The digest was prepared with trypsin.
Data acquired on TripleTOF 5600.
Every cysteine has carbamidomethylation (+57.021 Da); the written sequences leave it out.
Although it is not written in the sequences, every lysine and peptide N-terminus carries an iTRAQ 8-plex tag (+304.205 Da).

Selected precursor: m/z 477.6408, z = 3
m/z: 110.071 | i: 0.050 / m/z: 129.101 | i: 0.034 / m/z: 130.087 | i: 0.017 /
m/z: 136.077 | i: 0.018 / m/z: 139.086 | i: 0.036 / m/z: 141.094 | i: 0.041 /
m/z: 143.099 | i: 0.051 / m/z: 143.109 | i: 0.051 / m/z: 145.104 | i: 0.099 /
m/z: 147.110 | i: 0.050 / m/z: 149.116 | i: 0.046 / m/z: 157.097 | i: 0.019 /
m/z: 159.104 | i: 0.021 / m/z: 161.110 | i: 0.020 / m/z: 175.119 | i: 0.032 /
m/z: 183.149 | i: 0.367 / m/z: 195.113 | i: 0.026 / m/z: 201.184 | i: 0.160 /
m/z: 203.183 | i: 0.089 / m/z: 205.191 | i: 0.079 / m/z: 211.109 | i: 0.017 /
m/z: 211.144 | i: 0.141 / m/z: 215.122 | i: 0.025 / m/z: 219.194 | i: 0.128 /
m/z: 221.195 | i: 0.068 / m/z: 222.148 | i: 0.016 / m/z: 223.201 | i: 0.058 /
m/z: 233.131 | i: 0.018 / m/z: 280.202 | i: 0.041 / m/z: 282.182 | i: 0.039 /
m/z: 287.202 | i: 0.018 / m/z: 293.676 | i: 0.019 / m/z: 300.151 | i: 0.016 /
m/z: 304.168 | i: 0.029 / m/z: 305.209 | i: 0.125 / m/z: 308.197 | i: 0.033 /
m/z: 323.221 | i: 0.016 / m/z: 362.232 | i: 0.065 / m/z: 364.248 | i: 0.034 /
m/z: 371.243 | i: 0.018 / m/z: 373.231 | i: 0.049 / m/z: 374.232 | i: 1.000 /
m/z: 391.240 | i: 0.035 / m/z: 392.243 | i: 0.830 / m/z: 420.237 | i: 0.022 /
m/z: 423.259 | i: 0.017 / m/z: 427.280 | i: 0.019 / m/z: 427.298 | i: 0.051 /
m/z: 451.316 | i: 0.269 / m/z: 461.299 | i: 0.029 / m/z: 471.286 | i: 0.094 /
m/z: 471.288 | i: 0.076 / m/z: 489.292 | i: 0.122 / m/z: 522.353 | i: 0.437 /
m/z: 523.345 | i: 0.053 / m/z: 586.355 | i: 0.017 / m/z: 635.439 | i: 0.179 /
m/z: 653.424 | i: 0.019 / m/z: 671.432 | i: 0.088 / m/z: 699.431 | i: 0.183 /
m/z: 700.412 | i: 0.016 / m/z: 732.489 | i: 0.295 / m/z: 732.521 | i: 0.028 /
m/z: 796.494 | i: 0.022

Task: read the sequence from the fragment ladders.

Taking the precursor at m/z 477.6408 with its charge of 3+, we get a neutral mass of 1429.901 Da.

y series, C-terminal end first, starting from the mass of water plus a proton (19.018):
y1 451.316: +432.298 = K(+304.21)
y2 522.353: +71.037 = A
y3 635.439: +113.086 = L/I
y4 732.489: +97.050 = P
Step from the final y ion to the whole peptide (MH+): 698.42 = unidentified residues

The b ladder begins at 1.007 (a proton) and is read from the N-terminus:
b1 392.243: +391.236 = S with the terminal +304.21
b2 489.292: +97.049 = P
b4 699.431: +210.139 = a gap consistent with L/I + P

The steps fix SP[210.139]PLAK, where a mass stands for residues that they leave open. L = Leu or Ile.

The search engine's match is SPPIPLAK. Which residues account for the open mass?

- PI: calculated 210.137, observed 210.139
Total: 1429.912 Da calculated, 1429.901 Da from the precursor.

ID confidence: 99%
Matched peaks:
int PI-CO	183.149
int PP	195.113
int PI	211.144
int PLA	282.182
tag ion	305.209
int PPI	308.197
a1	364.248
b1	392.243
y1	451.316
a2	461.299
b2-H2O	471.288
b2	489.292
y2	522.353
y3	635.439
a4	671.432
b4	699.431
y4	732.489